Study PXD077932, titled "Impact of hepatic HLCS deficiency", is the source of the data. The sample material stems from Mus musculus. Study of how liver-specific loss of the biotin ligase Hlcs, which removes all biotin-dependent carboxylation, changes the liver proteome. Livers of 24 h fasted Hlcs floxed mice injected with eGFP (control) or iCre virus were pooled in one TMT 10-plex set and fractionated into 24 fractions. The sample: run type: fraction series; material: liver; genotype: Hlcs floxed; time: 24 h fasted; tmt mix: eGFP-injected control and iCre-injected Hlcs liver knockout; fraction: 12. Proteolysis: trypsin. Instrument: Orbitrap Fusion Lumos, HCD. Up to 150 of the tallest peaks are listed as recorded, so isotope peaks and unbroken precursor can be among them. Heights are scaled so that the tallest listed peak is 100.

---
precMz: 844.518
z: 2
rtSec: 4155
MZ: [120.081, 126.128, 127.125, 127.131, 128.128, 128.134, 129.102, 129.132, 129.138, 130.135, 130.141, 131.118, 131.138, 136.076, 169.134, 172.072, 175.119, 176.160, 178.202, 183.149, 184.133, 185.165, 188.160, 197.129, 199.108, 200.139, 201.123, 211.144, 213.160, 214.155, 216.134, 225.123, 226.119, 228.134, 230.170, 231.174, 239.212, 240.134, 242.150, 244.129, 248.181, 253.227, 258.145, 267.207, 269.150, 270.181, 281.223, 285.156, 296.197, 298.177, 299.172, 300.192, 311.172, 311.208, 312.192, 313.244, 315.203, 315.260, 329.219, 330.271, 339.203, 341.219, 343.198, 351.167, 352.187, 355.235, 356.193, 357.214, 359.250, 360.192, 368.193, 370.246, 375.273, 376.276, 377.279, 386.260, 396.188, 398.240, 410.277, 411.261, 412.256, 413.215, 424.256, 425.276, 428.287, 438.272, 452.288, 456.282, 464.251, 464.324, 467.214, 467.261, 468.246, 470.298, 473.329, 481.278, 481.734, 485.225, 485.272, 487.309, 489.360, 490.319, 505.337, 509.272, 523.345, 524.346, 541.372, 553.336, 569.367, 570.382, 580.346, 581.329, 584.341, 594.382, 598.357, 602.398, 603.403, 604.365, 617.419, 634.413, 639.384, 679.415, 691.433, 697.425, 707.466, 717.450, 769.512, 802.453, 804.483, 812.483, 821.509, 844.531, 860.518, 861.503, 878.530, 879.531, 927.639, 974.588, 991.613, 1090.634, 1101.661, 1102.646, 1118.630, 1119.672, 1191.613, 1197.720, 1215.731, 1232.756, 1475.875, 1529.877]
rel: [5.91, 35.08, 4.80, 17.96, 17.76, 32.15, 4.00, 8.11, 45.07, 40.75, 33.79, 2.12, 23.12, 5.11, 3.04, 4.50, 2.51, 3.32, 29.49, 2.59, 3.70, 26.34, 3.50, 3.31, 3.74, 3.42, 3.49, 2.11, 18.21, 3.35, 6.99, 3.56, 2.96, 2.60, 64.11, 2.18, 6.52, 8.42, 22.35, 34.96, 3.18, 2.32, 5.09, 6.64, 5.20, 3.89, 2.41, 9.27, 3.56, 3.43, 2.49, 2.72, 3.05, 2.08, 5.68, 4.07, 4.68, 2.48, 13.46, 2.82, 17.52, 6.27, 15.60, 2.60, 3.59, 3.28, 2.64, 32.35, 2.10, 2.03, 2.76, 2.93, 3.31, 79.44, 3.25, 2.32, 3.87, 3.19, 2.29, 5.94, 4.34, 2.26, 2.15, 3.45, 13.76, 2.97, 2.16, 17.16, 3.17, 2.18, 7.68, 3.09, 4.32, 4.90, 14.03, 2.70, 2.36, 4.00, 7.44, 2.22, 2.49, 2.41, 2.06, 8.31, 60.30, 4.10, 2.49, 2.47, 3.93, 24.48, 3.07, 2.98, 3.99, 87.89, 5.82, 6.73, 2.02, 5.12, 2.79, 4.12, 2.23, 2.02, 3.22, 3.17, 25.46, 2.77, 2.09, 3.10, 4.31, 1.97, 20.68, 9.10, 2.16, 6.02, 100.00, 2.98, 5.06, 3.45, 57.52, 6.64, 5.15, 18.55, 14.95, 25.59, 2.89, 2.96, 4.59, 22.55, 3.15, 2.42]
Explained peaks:
m/z 120.081: immonium F
m/z 126.128: reporter
m/z 127.125: reporter
m/z 127.131: reporter
m/z 128.128: reporter
m/z 128.134: reporter
m/z 129.132: reporter
m/z 129.138: reporter
m/z 130.135: reporter
m/z 130.141: reporter
m/z 131.138: reporter
m/z 172.072: int(GN)
m/z 185.165: a2+
m/z 200.139: int(NI-CO)
m/z 201.123: int(IS)
m/z 213.160: b2+
m/z 214.155: int(LQ-CO)
m/z 226.119: int(SGV-H2O)
m/z 228.134: int(NI)
m/z 230.170: intact tag
m/z 231.174: intact tag isotope
m/z 240.134: int(ISG-H2O)
m/z 242.150: int(LQ)
m/z 244.129: int(SGV)
m/z 258.145: int(ISG)
m/z 270.181: int(GVL)
m/z 285.156: int(LGN)
m/z 299.172: int(QLG)
m/z 300.192: b3+
m/z 329.219: a4+
m/z 339.203: b4-H2O+
m/z 341.219: int(VLQ)
m/z 355.235: int(LQL)
m/z 356.193: int(GNIA)
m/z 357.214: b4+
m/z 359.250: y1-NH3+
m/z 376.276: y1+
m/z 377.279: y1+ isotope
m/z 398.240: int(GVLQ)
m/z 412.256: int(LQLG)
m/z 413.215: int(QLGN)
m/z 428.287: a5+
m/z 438.272: b5-H2O+
m/z 456.282: b5+
m/z 505.337: y2-H2O+
m/z 523.345: y2+
m/z 524.346: y2+ isotope
m/z 541.372: a6+
m/z 569.367: b6+
m/z 594.382: y3+
m/z 679.415: b7-H2O+
m/z 697.425: b7+
m/z 707.466: y4+
m/z 804.483: y5-NH3+
m/z 821.509: y5+
m/z 861.503: y6-NH3+
m/z 878.530: y6+
m/z 879.531: y6+ isotope
m/z 974.588: y7-NH3+
m/z 991.613: y7+
m/z 1102.646: y8-NH3+
m/z 1119.672: y8+
m/z 1215.731: y9-NH3+
m/z 1232.756: y9+
m/z 1475.875: y12+
Top candidate: VISGVLQLGNIAFK(tmt)
P(correct): 99%
Theoretical neutral mass: 1687.0235 Da
Explained intensity: 74%
Taxon: Mus musculus
Residues whose order the peaks leave open: V1-I2